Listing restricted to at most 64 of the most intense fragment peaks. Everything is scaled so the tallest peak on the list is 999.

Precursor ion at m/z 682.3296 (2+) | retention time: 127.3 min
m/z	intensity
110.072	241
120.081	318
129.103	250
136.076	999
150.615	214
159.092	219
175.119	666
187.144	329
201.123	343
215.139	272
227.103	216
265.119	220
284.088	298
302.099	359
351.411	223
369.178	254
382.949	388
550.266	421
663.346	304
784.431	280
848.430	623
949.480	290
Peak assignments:
y1 175.119
b3-18 284.088
b3 302.099
y4 550.266
y5 663.346
y7-64 784.431
y7 848.430
y8 949.480
Putative IDs:
1. EGDLTNALDM[Oxidation]IR 0.99
Mods: oxidation on M10; Bond coverage: 6 of 11; Source protein: Carbamoyl phosphate synthase arginine-specific large chain (THAPSDRAFT_40323, B8BZG0)

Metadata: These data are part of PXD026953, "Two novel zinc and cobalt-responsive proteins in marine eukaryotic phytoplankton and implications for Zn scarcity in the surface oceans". The sample: organism: Thalassiosira pseudonana; strain: CCMP1335; material: whole cells; treatment: zinc added (no cobalt); time: log phase; medium: EDTA-buffered trace metal seawater medium. Protease for the digest: trypsin. Instrument used: Q Exactive.